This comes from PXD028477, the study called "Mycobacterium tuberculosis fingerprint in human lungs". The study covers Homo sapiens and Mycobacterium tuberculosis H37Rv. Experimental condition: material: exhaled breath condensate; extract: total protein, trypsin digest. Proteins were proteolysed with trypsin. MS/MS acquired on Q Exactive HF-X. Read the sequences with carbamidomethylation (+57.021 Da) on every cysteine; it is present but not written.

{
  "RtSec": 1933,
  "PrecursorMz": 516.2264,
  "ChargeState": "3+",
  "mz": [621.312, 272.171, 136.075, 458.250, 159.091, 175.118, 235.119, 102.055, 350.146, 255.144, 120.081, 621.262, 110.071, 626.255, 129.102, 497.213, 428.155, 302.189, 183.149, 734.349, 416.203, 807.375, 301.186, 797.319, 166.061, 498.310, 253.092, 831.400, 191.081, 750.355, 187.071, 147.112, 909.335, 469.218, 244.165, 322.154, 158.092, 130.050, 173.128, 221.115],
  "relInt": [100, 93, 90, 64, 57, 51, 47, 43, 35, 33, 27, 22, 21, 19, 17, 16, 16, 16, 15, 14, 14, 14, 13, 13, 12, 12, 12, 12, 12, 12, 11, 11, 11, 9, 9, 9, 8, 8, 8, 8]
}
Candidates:
1. PHDFENGEYWPR	high
PTMs: none
Formula: C71H91N19O21
Monoisotopic mass: 1545.6637 Da
Share of listed intensity explained: 79%
Residues whose order the peaks leave open: P1-H2
Interpreted peaks: imm E at 102.06 | imm H at 110.07 | imm F at 120.08 | imm Y at 136.08 | y1-NH3 at 158.09 | imm W at 159.09 | y1 at 175.12 | internal GE at 187.07 | y3-NH3++ at 221.12 | b2 at 235.12 | internal HD at 253.09 | y2-NH3 at 255.14 | y2 at 272.17 | a3 at 322.15 | b3 at 350.15 | y3 at 458.25 | a4 at 469.22 | b4 at 497.21 | y4 at 621.31 | b5 at 626.26 | y5 at 750.36 | b7 at 797.32 | y6 at 807.38 | b8-NH3 at 909.34